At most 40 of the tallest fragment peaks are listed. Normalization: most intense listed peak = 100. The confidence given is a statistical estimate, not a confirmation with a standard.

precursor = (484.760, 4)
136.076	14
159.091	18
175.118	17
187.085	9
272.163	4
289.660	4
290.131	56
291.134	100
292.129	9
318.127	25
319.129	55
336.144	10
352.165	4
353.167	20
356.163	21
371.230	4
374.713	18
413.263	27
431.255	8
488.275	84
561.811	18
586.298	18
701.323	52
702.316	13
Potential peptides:
#1 VRNHAIGLNFIDTYFR (prob. 99%)
Elemental formula: C89H134N26O23
Calculated monoisotopic mass: 1935.0115 Da
Backbone bonds with an ion: 8 of 15
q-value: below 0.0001
Residues whose order the peaks leave open: V1-A5, I6-G7, T13-F15
Annotated peaks:
ion	m/z
Y immonium	136.076
y1	175.118
b5++	289.660
b7++	374.713
b8++	431.255
b9++	488.275
b10++	561.811
y4	586.298
y5	701.323

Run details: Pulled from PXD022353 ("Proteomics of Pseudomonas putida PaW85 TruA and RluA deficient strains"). The sample was prepared from Pseudomonas putida KT2440. Sample details: strain: PaW85 (KT2440 isogenic); material: whole cells; genotype: wild type; medium: M9 glucose + casamino acids; time: mid-log phase. Enzyme used for proteolysis: trypsin. The mass spectrometer used for acquisition was LTQ Orbitrap XL.